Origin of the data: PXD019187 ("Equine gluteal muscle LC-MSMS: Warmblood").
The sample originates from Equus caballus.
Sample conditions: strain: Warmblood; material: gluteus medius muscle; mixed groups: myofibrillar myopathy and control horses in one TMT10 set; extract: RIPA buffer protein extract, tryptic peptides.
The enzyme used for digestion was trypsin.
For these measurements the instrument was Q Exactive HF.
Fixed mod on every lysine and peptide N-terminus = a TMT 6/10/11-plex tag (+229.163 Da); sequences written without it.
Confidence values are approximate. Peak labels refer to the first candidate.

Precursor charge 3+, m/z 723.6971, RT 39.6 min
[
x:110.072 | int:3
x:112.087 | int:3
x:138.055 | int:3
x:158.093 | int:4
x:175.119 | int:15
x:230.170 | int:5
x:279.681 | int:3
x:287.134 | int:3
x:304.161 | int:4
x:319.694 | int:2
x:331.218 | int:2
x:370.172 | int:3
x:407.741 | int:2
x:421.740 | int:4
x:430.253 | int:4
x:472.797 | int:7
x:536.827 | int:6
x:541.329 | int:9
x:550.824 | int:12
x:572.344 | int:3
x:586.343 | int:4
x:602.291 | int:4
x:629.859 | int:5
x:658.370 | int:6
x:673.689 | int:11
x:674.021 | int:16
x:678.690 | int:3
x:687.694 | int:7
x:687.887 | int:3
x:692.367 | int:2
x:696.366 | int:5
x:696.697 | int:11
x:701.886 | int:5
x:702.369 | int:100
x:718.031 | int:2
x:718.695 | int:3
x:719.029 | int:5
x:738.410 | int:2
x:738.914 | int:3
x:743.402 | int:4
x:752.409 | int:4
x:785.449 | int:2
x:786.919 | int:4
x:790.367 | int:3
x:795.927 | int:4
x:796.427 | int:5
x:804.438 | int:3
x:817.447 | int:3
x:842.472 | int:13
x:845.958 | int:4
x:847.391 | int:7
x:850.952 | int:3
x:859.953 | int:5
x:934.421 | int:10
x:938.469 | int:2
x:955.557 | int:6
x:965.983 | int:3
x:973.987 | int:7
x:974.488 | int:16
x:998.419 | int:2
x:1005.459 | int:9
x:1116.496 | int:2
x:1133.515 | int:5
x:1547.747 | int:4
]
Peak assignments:
* 175.119 = y_1 +R
* 304.161 = y_2 +E
* 998.419 = y_9
* 331.218 = b_1 +T
* 279.681 = b_3^2 +AR
* 430.253 = b_6^2 +PFG
* 550.824 = b_8^2 +IQ
* 586.343 = b_9^2 +A
* 629.859 = b_10^2 +S
* 658.370 = b_11^2 +G
* 701.886 = b_12^2 +S
* 752.409 = b_13^2 +T
* 795.927 = b_14^2 +S
* 859.953 = b_15^2 +Q
* 158.093 = y_1-17
* 287.134 = y_2-17
* 602.291 = y_5-64
* 790.367 = y_7-64
* 847.391 = y_8-64
* 934.421 = y_9-64
* 1005.459 = y_10-64
* 1133.515 = y_11-64
* 1547.747 = y_15-64
* 541.329 = b_3-17
* 319.694 = b_4-17^2
* 785.449 = b_5-17
* 842.472 = b_6-17
* 421.740 = b_6-17^2
* 955.557 = b_7-17
* 743.402 = b_13-18^2
* 786.919 = b_14-18^2
* 850.952 = b_15-18^2
* 702.369 = precursor-64^3
* 718.031 = precursor-17^3
* 112.087 = imm(R-17)
* 230.170 = cleaved tag
* 796.427 = b_14^2 iso1
Peptide: TARPFGIQASGSTSQM[+15.9949]ER
Match confidence: near certain
Modified residues: oxidation on M16
Molecular formula: C87[13C]4H150N27[15N]O31S
Taxon: Equus caballus
Measured neutral mass: 2168.069 Da
Order not shown by the fragments: A2-R3, P4-G6, I7-Q8